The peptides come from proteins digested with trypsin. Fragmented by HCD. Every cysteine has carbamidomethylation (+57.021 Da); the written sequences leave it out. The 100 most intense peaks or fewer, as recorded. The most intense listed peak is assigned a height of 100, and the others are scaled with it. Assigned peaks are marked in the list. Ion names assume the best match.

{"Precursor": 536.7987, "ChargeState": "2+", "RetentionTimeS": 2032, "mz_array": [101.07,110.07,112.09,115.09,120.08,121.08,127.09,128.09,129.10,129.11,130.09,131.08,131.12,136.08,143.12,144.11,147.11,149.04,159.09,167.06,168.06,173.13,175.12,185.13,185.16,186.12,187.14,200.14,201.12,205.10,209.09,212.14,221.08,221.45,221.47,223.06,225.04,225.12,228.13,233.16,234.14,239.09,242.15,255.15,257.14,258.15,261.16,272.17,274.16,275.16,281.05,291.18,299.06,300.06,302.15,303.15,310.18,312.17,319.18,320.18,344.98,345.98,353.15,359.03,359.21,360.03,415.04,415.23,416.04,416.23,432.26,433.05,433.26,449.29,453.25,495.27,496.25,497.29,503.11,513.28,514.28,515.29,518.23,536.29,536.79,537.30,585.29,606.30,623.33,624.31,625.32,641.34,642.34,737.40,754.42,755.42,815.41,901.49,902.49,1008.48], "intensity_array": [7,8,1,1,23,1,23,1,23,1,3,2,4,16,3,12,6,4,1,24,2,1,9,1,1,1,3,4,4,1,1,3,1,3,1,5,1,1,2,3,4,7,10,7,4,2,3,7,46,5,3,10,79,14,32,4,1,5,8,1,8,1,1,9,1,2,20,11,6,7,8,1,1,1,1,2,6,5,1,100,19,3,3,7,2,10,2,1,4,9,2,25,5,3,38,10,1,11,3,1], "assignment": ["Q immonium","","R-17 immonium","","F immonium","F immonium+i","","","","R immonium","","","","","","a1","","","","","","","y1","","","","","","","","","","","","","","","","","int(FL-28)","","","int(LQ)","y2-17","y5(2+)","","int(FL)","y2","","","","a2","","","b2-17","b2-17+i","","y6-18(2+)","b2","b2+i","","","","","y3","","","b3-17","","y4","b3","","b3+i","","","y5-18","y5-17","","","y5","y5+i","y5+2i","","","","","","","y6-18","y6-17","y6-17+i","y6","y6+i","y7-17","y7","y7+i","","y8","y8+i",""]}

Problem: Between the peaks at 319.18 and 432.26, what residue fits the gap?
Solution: The residue mass of leucine or isoleucine (L/I) is 113.08, which matches the gap of 113.08.

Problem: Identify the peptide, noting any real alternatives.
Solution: [Carbamyl]-KFLQPGSPR
Reliability: high

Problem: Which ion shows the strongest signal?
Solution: The peak at m/z 513.28 belongs to y5, i.e. the last 5 residues (PGSPR), charge 1+.